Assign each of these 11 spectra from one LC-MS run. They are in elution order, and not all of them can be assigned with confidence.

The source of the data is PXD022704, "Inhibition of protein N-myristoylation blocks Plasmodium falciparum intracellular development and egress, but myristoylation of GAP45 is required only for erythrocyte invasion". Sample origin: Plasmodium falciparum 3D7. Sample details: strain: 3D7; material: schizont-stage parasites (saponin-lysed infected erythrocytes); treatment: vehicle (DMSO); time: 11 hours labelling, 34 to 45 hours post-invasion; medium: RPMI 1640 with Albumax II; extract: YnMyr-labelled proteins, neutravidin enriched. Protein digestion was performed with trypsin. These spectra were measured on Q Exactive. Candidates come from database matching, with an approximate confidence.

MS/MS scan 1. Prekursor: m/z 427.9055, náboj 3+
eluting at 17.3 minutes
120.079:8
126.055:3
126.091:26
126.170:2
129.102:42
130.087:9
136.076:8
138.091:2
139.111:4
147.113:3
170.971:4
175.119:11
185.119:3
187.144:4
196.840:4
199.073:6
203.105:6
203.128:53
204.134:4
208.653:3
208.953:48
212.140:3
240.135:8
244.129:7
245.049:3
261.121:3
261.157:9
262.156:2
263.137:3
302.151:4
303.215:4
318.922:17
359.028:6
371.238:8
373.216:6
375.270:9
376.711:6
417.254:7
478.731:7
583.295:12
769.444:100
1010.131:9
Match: no peptide assigned

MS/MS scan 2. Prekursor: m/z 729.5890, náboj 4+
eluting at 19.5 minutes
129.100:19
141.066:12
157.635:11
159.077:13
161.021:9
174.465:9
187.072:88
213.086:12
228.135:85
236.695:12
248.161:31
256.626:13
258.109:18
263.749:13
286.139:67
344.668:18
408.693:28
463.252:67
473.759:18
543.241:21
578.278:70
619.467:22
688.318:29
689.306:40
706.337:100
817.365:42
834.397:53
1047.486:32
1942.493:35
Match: GEVQEPNQANKETQNNSNVQQDSQTK
Confidence: very likely, 90%
PTMs: none
Fragment assignments:
159.077,a2
187.072,b2
228.135,internal-VQ
248.161,y2
258.109,internal-QE
286.139,b3
344.668,y6-H2O^2
408.693,y7-H2O^2
463.252,y4
543.241,b5
578.278,y5
689.306,y6-NH3
706.337,y6
817.365,y7-NH3
834.397,y7

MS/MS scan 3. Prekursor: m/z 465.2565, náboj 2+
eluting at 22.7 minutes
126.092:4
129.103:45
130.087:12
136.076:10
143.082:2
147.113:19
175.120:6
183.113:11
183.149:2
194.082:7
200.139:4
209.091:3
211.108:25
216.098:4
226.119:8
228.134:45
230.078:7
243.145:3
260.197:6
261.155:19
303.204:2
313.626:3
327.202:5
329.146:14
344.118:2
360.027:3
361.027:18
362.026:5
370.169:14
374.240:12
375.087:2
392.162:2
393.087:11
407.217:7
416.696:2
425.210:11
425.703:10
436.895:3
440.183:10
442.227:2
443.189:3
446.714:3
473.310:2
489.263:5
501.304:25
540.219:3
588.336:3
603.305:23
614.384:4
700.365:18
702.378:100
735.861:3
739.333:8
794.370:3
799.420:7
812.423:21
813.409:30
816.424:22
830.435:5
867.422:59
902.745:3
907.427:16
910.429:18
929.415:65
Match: VQVNDLNK
Confidence: near certain, 99%
PTMs: none
Fragment assignments:
129.103,y1-H2O
130.087,y1-NH3
147.113,y1
200.139,a2
211.108,b2-NH3
228.134,b2
243.145,y2-H2O
261.155,y2
327.202,b3
329.146,internal-VND
374.240,y3
442.227,internal-VNDL
489.263,y4
603.305,y5
702.378,y6
812.423,y7-H2O
813.409,y7-NH3
830.435,y7

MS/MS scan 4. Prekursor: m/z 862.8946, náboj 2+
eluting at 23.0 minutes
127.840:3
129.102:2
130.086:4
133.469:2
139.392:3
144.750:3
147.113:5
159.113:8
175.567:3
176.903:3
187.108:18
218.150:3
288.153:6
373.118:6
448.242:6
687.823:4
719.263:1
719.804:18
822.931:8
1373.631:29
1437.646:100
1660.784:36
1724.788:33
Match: SVTPC(cam)DM(ox)NKLDETAK
Confidence: very likely, 90%
PTMs: carbamidomethylation on C5 and oxidation on M7
Fragment assignments:
129.102,y1-H2O
130.086,y1-NH3
147.113,y1
159.113,a2
187.108,b2
218.150,y2
288.153,b3
373.118,internal-PC(cam)D
448.242,y4
1373.631,y12-CH4SO
1437.646,y12
1724.788,precursor

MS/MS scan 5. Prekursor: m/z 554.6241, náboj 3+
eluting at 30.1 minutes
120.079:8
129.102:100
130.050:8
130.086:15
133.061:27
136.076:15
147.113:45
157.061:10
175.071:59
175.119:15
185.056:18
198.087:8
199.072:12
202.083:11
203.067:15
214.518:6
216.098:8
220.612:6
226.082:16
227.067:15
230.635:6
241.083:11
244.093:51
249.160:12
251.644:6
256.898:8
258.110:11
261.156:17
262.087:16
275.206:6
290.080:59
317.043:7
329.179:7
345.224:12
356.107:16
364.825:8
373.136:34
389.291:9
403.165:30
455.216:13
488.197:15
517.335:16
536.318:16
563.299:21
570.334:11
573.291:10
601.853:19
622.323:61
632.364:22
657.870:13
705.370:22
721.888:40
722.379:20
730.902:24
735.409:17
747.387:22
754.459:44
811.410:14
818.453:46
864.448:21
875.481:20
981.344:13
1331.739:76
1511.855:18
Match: DSQETLIKDDELKK
Confidence: near certain, 99%
PTMs: none
Fragment assignments:
129.102,y1-H2O
130.086,y1-NH3
147.113,y1
175.071,a2
185.056,b2-H2O
203.067,b2
275.206,y2
488.197,internal-KDDE
517.335,y4
601.853,y10^2
632.364,y5
721.888,y12-NH3^2
747.387,y6
875.481,y7
1331.739,y11

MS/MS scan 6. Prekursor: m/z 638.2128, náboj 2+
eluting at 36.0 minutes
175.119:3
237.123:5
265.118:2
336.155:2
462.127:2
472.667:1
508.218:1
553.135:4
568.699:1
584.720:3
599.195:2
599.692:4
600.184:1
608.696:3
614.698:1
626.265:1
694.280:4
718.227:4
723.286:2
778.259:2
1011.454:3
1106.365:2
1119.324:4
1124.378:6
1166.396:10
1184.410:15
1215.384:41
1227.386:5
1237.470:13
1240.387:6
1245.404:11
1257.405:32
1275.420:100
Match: unassigned

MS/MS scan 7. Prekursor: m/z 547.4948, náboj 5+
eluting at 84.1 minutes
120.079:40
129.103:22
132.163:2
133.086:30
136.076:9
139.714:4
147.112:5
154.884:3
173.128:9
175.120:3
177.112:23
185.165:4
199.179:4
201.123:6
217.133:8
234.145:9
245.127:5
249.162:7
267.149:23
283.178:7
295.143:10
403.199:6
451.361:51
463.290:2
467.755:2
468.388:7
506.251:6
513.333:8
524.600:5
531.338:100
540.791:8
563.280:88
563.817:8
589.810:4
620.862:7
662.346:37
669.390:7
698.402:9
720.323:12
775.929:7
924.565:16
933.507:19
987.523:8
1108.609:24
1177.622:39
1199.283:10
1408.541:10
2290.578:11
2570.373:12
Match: KVLIHDFVSSLPDKYDTLVGSNASK
Confidence: very likely, 90%
PTMs: none
Fragment assignments:
120.079,imm F
129.103,y1-H2O
136.076,imm Y
147.112,y1
234.145,y2
506.251,y5
563.280,y6
563.817,b10^2
662.346,y7
720.323,internal-PDKYDT
1108.609,b10-H2O

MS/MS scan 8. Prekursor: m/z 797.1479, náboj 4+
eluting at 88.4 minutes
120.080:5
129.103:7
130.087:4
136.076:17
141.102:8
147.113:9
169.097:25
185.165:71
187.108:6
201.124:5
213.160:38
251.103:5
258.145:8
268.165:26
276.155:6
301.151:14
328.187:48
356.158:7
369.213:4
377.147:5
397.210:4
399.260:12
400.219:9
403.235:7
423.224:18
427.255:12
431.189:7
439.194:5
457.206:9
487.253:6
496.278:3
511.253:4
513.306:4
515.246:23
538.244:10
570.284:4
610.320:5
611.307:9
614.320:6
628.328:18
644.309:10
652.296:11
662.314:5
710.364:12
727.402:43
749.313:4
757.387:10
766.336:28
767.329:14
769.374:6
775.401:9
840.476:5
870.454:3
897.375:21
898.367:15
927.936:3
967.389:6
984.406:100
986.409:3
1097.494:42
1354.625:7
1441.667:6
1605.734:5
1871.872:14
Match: VIDVSNVIGTNTTPAVYSGSLLSMNNDFEK
Confidence: near certain, 99%
PTMs: none
Fragment assignments:
120.080,imm F
129.103,y1-H2O
130.087,y1-NH3
136.076,imm Y
141.102,internal-PA-CO
147.113,y1
169.097,internal-PA
185.165,a2
187.108,internal-VS
201.124,internal-SL
213.160,b2
251.103,internal-YS
258.145,y2-H2O
268.165,internal-PAV
276.155,y2
301.151,internal-VSN
328.187,b3
369.213,internal-TPAV
377.147,internal-NDF
399.260,a4
400.219,internal-VSNV
423.224,y3
427.255,b4
496.278,b5-H2O
538.244,y4
610.320,b6-H2O
611.307,b6-NH3
628.328,b6
652.296,y5
710.364,b7-NH3
727.402,b7
749.313,y6-NH3
766.336,y6
840.476,b8
897.375,y7
927.936,y17-NH3^2
967.389,y8-NH3
984.406,y8
1097.494,y9
1354.625,y12
1441.667,y13
1871.872,y17

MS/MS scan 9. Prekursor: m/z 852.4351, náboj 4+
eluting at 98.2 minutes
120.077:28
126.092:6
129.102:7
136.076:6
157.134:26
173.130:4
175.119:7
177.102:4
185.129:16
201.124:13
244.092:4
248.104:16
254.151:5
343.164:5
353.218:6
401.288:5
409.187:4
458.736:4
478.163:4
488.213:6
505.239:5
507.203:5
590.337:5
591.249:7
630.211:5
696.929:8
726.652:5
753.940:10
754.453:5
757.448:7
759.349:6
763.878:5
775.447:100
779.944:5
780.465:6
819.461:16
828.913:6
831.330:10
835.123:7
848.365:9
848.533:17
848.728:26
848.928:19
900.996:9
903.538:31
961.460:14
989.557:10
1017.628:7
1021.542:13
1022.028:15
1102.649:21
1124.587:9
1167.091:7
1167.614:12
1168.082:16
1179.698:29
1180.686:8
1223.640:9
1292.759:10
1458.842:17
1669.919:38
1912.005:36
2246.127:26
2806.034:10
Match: AISVTM(ox)DNILSGFENEYDVIYLKPLAGVYR
Confidence: very likely, 90%
PTMs: oxidation on M6
Fragment assignments:
136.076,imm Y
157.134,a2
173.130,internal-IS-CO
175.119,y1
185.129,b2
201.124,internal-IS
244.092,internal-EN
254.151,b3-H2O
353.218,b4-H2O
590.337,y10^2
753.940,y13^2
775.447,y7
848.365,b8
903.538,y8
961.460,b9
1021.542,y17^2
1167.091,y20^2
1179.698,y10
1223.640,y21^2
1292.759,y11
1669.919,y14
2246.127,y19

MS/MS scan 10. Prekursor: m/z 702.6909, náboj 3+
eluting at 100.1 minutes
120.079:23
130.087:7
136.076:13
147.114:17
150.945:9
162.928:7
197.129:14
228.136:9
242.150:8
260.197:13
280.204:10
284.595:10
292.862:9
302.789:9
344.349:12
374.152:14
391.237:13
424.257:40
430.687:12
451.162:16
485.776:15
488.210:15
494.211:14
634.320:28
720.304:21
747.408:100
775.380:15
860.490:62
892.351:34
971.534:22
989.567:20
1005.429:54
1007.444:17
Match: GDSMTREDLLQLLNEMLK
Confidence: very likely, 90%
PTMs: none
Fragment assignments:
130.087,y1-NH3
147.114,y1
228.136,internal-LN
242.150,internal-LQ
260.197,y2
391.237,y3
485.776,y8-H2O^2
494.211,b9-H2O^2
634.320,y5
747.408,y6
860.490,y7
892.351,b8
1005.429,b9

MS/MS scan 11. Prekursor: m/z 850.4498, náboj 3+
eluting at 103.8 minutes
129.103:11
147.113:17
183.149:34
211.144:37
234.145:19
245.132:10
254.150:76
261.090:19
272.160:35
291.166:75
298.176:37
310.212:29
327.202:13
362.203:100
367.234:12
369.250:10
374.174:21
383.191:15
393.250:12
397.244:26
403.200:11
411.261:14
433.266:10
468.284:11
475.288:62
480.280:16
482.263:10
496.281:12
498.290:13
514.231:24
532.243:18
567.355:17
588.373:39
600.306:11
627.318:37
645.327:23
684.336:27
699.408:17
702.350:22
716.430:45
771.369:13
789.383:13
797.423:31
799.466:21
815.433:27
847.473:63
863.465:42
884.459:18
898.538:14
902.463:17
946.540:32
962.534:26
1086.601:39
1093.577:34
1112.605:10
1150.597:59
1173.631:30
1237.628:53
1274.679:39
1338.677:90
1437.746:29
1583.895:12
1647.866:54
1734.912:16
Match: GTLMELGISPIVTSGMVM(ox)QLLAGSK
Confidence: toss-up, 55%
Could also be: GTLMELGISPIVTSGM(ox)VMQLLAGSK (toss-up, 40%)
Same sequence; the site is what is uncertain.
Fragment assignments for the first candidate:
129.103,y1-H2O
147.113,y1
183.149,internal-PI-CO
211.144,internal-PI
234.145,y2
245.132,internal-LM
254.150,b3-H2O
261.090,internal-ME
272.160,b3
291.166,y3
298.176,internal-ISP
310.212,internal-PIV
362.203,y4
374.174,internal-LME
397.244,internal-SPIV
403.200,b4
411.261,internal-ISPI
475.288,y5
498.290,internal-PIVTS
514.231,b5-H2O
532.243,b5
588.373,y6
627.318,b6-H2O
645.327,b6
684.336,b7-H2O
699.408,y7-NH3
702.350,b7
716.430,y7
797.423,b8-H2O
799.466,y8-CH4SO
815.433,b8
863.465,y8
884.459,b9-H2O
898.538,y9-CH4SO
902.463,b9
962.534,y9
1086.601,y11-CH4SO
1093.577,y10
1112.605,b11
1150.597,y11
1173.631,y12-CH4SO
1237.628,y12
1274.679,y13-CH4SO
1338.677,y13
1437.746,y14
1647.866,y16
1734.912,y17